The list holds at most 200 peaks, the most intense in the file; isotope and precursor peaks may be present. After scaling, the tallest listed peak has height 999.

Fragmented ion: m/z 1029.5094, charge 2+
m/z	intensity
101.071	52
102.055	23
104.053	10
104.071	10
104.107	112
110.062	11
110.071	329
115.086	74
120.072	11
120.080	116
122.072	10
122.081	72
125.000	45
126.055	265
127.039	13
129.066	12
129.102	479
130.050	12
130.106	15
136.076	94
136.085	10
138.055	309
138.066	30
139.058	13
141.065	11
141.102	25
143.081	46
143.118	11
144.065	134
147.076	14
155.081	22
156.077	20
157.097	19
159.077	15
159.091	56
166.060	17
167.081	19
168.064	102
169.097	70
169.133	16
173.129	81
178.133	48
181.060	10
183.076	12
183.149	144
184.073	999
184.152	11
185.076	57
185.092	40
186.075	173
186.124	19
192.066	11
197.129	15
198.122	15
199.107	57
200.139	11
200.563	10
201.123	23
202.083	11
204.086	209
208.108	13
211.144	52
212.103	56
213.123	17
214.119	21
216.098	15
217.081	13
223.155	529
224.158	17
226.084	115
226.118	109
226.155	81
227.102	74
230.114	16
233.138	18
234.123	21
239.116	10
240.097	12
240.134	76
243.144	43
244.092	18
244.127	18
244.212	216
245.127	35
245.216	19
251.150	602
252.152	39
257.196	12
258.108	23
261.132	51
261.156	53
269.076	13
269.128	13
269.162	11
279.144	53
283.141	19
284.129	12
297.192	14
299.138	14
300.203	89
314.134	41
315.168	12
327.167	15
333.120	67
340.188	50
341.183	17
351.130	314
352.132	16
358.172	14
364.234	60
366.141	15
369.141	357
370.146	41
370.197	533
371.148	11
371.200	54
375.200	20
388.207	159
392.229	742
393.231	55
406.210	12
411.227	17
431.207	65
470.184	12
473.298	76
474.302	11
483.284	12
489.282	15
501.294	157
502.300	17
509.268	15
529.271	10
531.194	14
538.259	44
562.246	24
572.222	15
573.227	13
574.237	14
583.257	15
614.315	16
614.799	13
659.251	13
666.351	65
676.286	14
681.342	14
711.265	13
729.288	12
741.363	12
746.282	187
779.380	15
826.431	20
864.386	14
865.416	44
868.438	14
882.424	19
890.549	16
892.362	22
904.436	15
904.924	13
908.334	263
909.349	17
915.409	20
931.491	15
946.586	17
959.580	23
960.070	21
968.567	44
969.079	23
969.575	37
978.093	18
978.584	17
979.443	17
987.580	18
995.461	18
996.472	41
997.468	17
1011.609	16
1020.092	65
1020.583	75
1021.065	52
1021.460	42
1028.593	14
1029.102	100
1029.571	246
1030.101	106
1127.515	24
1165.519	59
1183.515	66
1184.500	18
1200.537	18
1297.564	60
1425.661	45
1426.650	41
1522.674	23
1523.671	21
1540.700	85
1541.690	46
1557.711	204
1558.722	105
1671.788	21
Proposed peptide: HIHLPFWMNSEKYNKN (99%)
Modifications: none; Molecular formula: C95H136N26O24S; Monoisotopic mass: 2056.9942 Da; Error: +4.9 ppm; Matched intensity: 30%; Backbone bonds with an ion: 10 of 15; Protein match: Allergen Cr-PI (LOC103514781, A0A1S4EI64); Position in protein: 237-252
Peak identities:
* 102.055 = imm(E)
* 104.053 = imm(M)
* 110.071 = imm(H)
* 120.080 = imm(F)
* 136.076 = imm(Y)
* 159.091 = imm(W)
* 223.155 = a2
* 224.158 = a2 M+1
* 233.138 = b2-H2O
* 243.144 = y2-H2O
* 244.127 = y2-NH3
* 251.150 = b2
* 252.152 = b2 M+1
* 261.156 = y2
* 333.120 = int. MNS
* 358.172 = y3-NH3
* 364.234 = int. IHL
* 370.197 = b3-H2O
* 371.200 = b3-H2O M+1
* 375.200 = y3
* 388.207 = b3
* 406.210 = int. KYN
* 431.207 = int. PFW
* 473.298 = a4
* 474.302 = a4 M+1
* 483.284 = b4-H2O
* 501.294 = b4
* 502.300 = b4 M+1
* 538.259 = y4
* 562.246 = int. PFWM
* 666.351 = y5
* 676.286 = int. PFWMN
* 865.416 = y7-NH3
* 882.424 = y7
* 904.436 = y14++
* 931.491 = b7
* 979.443 = y8-NH3
* 996.472 = y8
* 997.468 = y8 M+1
* 1127.515 = y9
* 1540.700 = y12-NH3
* 1557.711 = y12
* 1558.722 = y12 M+1

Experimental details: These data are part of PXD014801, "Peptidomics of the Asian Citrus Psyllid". Organism: Diaphorina citri. The analysis was done without digesting the sample with a protease. Spectra from Orbitrap Fusion Lumos.